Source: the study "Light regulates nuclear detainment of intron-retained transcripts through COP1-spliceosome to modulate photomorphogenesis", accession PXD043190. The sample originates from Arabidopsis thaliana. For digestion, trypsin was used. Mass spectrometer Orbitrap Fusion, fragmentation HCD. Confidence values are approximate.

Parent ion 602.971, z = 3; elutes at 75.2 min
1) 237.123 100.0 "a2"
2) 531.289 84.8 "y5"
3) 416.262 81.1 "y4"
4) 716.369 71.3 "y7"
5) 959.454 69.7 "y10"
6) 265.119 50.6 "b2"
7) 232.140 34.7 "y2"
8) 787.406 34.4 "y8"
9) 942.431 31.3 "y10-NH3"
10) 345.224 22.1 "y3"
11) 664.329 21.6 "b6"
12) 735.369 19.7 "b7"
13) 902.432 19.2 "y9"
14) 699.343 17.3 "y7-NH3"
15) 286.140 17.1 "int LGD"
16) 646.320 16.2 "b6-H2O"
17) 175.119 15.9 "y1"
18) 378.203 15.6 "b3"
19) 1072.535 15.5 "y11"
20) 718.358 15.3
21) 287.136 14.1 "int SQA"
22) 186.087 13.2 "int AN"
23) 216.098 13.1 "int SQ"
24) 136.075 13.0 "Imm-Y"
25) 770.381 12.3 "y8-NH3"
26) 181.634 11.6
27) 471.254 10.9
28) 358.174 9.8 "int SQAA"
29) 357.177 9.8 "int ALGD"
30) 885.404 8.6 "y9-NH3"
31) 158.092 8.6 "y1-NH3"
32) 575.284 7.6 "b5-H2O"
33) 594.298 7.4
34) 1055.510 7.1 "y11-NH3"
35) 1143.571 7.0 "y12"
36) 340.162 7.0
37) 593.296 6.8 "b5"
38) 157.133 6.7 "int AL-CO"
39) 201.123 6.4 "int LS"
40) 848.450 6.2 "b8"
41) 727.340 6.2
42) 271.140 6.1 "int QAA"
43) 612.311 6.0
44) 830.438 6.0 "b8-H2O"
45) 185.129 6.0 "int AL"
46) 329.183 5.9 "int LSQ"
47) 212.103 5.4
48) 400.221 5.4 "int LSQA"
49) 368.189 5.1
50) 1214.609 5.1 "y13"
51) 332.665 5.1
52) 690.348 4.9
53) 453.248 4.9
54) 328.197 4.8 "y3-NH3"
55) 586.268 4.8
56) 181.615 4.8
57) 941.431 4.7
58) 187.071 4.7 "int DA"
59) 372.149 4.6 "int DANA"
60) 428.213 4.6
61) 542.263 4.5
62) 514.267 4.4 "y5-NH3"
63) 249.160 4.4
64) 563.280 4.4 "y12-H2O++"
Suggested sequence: TYLSQAALGDANADAIGR [0.99]
Bond coverage: 14 of 17 | Specificity: one end was not made by the enzyme